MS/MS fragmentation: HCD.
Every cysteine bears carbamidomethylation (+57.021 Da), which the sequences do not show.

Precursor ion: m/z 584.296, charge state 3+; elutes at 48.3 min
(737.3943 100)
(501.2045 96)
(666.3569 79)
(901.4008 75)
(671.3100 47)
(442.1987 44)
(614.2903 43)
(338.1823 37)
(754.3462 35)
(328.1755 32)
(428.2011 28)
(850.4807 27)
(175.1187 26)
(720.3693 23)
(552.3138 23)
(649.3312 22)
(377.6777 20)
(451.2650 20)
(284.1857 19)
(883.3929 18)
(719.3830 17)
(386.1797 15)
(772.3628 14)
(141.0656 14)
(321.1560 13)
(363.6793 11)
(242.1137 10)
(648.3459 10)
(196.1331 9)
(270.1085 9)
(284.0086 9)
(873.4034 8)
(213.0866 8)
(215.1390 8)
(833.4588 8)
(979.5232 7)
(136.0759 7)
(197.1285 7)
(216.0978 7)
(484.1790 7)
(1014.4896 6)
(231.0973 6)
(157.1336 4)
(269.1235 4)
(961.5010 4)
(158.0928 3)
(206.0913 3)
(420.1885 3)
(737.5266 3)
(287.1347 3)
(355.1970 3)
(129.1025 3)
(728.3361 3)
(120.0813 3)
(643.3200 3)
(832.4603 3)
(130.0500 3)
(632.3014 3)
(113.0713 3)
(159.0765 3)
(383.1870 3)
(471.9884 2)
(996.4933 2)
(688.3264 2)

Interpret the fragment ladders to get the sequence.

The 3+ precursor ion, m/z 584.296, has neutral mass 1749.866 Da.

Take water plus a proton (19.018) as the start and read the y series from the C-terminus:
y1 175.1187: +156.1009 = R
y2 338.1823: +163.0636 = Y
y3 451.2650: +113.0827 = L/I
y4 552.3138: +101.0488 = T
y5 666.3569: +114.0431 = N
y6 737.3943: +71.0374 = A
y7 850.4807: +113.0864 = L/I
y8 979.5232: +129.0425 = E
Intact peptide (MH+) less the final y ion: 771.35 = a gap of unknown composition

From the N-terminus, the b series, with one proton (1.007) as its origin:
b ion 386.1797: +385.1724 = a gap of unknown composition
b ion 501.2045: +115.0248 = D
b ion 614.2903: +113.0858 = L/I
b ion 671.3100: +57.0197 = G
b ion 772.3628: +101.0528 = T
b ion 901.4008: +129.0380 = E
b ion 1014.4896: +113.0888 = L/I

Result: [385.1724 Da]DLGTELANTLYR, incomplete where a mass is shown. L is written for L/I.

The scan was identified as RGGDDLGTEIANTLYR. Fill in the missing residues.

The gap of 385.1724 is RGGD, calculated 385.171.
Whole peptide: calculated 1749.865 Da, measured 1749.866.

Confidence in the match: very strong, 99%
Interpreted peaks:
175.1187 y1
338.1823 y2
451.2650 y3
552.3138 y4
666.3569 y5
737.3943 y6
850.4807 y7
979.5232 y8
386.1797 b4
501.2045 b5
614.2903 b6
671.3100 b7
772.3628 b8
901.4008 b9
1014.4896 b10
158.0928 y1-NH3
321.1560 y2-NH3
648.3459 y5-H2O
649.3312 y5-NH3
719.3830 y6-H2O
720.3693 y6-NH3
832.4603 y7-H2O
833.4588 y7-NH3
961.5010 y8-H2O
484.1790 b5-NH3
754.3462 b8-H2O
377.6777 b8-H2O^2+
883.3929 b9-H2O
442.1987 b9-H2O^2+
643.3200 a7
873.4034 a9
141.0656 int. GT-H2O
159.0765 int. GT
197.1285 int. TL-H2O
213.0866 int. TE-H2O
215.1390 int. TL
216.0978 int. NT
231.0973 int. TE
269.1235 int. ANT-H2O
287.1347 int. ANT
136.0759 immonium Y